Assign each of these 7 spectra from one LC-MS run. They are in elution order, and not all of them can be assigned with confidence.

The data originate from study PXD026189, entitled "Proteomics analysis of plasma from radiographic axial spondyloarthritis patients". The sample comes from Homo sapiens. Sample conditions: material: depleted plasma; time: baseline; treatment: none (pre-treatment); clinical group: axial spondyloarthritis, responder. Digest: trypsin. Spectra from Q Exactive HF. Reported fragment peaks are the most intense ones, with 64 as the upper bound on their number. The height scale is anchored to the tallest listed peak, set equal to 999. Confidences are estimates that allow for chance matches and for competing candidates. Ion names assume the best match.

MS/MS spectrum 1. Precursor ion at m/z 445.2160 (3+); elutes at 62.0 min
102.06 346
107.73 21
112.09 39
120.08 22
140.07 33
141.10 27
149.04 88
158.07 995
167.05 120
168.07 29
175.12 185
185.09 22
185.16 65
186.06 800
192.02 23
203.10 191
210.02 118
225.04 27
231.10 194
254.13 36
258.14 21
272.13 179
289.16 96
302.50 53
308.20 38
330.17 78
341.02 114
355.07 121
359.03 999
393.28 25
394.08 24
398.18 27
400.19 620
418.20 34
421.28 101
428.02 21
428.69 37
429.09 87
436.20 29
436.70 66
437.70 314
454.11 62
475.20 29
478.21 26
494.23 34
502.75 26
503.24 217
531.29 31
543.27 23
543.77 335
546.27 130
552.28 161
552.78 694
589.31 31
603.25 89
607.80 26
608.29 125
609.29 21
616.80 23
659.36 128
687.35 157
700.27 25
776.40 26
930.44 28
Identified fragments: nothing assigned
Peptide matches: not identified

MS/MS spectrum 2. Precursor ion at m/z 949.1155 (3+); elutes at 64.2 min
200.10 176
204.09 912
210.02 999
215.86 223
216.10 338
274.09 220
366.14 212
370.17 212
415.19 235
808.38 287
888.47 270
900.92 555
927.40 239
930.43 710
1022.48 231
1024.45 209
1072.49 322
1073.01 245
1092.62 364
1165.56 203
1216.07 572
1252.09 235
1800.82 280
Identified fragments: y(7) at 808.38, y(9) +VD at 1022.48, y(15) at 1800.82, y(15)^2+ at 900.92, y(18)^2+ +TEL at 1072.49, y(19)^2+ +W at 1165.56, y(20)^2+ +T at 1216.07, b(3) +SGA at 216.10, b(5) +QA at 415.19
Peptide matches:
1. SGAQATWTELPW(+3.99)PHEKVDGALC(+57.02)MEK, 35%

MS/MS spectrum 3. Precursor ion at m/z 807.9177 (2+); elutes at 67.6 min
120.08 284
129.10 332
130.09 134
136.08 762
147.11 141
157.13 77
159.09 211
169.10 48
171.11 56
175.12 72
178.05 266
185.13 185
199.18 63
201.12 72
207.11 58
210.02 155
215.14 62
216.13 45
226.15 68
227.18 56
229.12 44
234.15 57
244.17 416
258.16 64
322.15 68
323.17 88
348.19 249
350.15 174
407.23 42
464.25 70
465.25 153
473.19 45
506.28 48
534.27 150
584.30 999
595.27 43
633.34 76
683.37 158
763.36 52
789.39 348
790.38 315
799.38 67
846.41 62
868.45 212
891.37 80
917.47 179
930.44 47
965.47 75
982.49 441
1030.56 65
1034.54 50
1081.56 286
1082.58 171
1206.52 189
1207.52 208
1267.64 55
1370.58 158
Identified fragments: y(1) +K at 147.11, y(2) +S at 234.15, y(6) at 584.30, y(7) +V at 683.37, y(9) +GQ at 868.45, y(10) +N at 982.49, y(11) +V at 1081.56, y(12) +W at 1267.64, b(2) +AL at 185.13, b(3) +Y at 348.19, b(4) +W at 534.27, b(5) +V at 633.34, y(1)-18 at 129.10, y(1)-17 at 130.09, y(2)-18 at 216.13, y(10)-17 at 965.47, a(2) at 157.13, a(4) at 506.28, YW-28 internal at 322.15, YW internal at 350.15, Y immonium at 136.08, W immonium at 159.09
Peptide matches:
1. ALYWVNGQVPD(-18.01)GVSK, 75%
2. ALYWVNGQVPDGVS(-18.01)K, 10%
These differ only in where the modification sits.

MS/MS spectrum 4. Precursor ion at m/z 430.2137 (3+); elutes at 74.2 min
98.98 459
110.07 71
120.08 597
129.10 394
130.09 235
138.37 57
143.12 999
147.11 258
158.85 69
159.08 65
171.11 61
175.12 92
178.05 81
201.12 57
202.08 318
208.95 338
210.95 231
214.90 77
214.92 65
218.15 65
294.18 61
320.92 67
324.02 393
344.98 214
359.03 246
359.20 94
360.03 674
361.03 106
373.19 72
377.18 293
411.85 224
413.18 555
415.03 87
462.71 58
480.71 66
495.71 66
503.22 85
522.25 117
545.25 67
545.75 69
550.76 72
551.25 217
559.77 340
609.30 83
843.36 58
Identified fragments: y(1) +K at 147.11, y(2) +A at 218.15, y(9)^2+ at 503.22, y(10)^2+ +I at 559.77, y(11)^2+ +V at 609.30, b(2) +AV at 171.11, y(1)-18 at 129.10, y(1)-17 at 130.09, y(2)-17 at 201.12, y(10)-18^2+ at 550.76, y(10)-17^2+ at 551.25, a(2) at 143.12, F immonium at 120.08
Peptide matches:
1. AVISPGFDVFAK + a calcium ion in place of two protons (+37.947 Da) (site open), 40%

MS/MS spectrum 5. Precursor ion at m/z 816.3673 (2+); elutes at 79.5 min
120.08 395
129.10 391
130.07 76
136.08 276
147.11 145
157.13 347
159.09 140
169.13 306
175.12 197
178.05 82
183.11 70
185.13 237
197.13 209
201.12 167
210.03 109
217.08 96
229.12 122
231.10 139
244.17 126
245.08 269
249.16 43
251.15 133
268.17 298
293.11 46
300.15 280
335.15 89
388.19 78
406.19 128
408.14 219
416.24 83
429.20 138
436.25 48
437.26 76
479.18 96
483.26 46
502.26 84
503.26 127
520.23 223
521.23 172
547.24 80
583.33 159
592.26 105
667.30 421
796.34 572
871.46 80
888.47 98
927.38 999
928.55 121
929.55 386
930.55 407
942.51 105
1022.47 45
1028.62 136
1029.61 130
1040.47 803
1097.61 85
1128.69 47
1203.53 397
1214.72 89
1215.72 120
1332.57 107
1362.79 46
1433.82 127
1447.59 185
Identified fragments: y(1) +R at 175.12, y(2) +C(+57.02) at 335.15, y(3) +A at 406.19, y(4) +N at 520.23, y(5) +F at 667.30, y(6) +E at 796.34, y(7) +M at 927.38, y(8) +L at 1040.47, y(9) +Y at 1203.53, y(10) +Q(+0.98) at 1332.57, y(11) +D at 1447.59, b(2) +AL at 185.13, b(3) +D at 300.15, b(4) +Q(+0.98) at 429.20, b(5) +Y at 592.26, y(8)-18 at 1022.47, a(2) at 157.13, LD-28 internal at 201.12, DQ(+0.98)-28 internal at 217.08, LD internal at 229.12, DQ(+0.98) internal at 245.08, Q(+0.98)Y internal at 293.11, DQ(+0.98)Y internal at 408.14, LDQ(+0.98)Y internal at 521.23, F immonium at 120.08, Y immonium at 136.08
Peptide matches:
1. ALDQ(+0.98)YLMEFNAC(+57.02)R, 99%
Matched intensity: 58%
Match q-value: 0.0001

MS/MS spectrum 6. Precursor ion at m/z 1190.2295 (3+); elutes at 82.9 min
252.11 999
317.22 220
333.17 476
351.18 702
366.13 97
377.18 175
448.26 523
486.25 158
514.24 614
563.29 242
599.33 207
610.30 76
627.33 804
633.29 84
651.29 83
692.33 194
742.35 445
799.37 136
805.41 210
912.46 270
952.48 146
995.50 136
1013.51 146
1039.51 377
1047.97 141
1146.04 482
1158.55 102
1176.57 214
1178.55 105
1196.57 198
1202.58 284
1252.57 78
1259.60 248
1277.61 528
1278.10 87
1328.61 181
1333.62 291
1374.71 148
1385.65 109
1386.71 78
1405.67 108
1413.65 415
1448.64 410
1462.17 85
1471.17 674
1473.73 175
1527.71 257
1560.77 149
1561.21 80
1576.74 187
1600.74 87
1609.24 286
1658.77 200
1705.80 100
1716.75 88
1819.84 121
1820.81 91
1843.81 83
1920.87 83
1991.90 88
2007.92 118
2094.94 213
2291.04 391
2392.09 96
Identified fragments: y(3) +GLK at 317.22, y(4) +M at 448.26, y(5) +D at 563.29, y(6) +E at 692.33, y(7) +L at 805.41, y(8) +F at 952.48, y(9) +S at 1039.51, y(10) +Y at 1202.58, y(11) +M at 1333.62, y(12) +D at 1448.64, y(13) +K at 1576.74, y(15) +NE at 1819.84, y(16) +T at 1920.87, y(17) +S at 2007.92, y(18) +S at 2094.94, y(18)^2+ at 1047.97, y(20) +PV at 2291.04, y(20)^2+ at 1146.04, y(21) +T at 2392.09, y(21)^2+ at 1196.57, y(22)^2+ +Y at 1278.10, y(23)^2+ +T at 1328.61, y(25)^2+ +GI at 1413.65, y(26)^2+ +N(+0.98) at 1471.17, y(27)^2+ +I at 1527.71, y(28)^2+ +Y at 1609.24, y(29)^2+ +V at 1658.77, b(2) +HN at 252.11, b(3) +V at 351.18, b(4) +Y at 514.24, b(5) +I at 627.33, b(6) +N(+0.98) at 742.35, b(7) +G at 799.37, b(8) +I at 912.46, b(9) +T at 1013.51, b(10) +Y at 1176.57, b(11) +T at 1277.61, b(13) +PV at 1473.73, b(14) +S at 1560.77, y(26)-18^2+ at 1462.17, y(28)-17^2+ at 1600.74, b(3)-18 at 333.17, b(5)-17 at 610.30, b(9)-18 at 995.50, b(10)-18 at 1158.55, b(11)-18 at 1259.60, a(4) at 486.25, a(5) at 599.33, NVY internal at 377.18
Peptide matches:
1. HNVYIN(+0.98)GITYTPVSSTNEKDMYSFLEDMGLK selected as M+1, 90%
Matched intensity: 91%

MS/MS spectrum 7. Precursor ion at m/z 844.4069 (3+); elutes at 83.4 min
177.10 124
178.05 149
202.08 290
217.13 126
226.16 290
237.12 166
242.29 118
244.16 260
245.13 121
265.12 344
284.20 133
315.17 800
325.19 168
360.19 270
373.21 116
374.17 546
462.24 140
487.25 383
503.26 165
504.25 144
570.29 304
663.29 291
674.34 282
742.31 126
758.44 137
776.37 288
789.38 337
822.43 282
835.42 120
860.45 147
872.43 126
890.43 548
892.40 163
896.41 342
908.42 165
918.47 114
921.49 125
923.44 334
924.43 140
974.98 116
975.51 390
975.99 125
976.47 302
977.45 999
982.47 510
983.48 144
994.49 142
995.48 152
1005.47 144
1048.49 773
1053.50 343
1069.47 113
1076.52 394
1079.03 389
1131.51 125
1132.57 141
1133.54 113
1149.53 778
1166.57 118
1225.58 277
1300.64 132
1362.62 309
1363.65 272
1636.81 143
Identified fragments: y(6) at 674.34, y(7) +N(+0.98) at 789.38, y(8) +T at 890.43, y(9) +S at 977.45, y(10) +A at 1048.49, y(11) +T at 1149.53, b(2) +NS at 202.08, b(3) +L at 315.17, b(4) +F at 462.24, b(8) at 896.41, y(11)-18 at 1131.51, ITAS internal at 373.21, Q(+0.98)PF internal at 374.17, PFEI internal at 487.25
Peptide matches:
1. NSLFFSAQ(+0.98)PFEITASTN(+0.98)NEGNLK, 45%
2. NSLFFSAQPFEITASTN(+0.98)NEGNLK selected as M+1, 35%
A deamidated peptide is hard to tell from a heavier isotope of the unmodified one.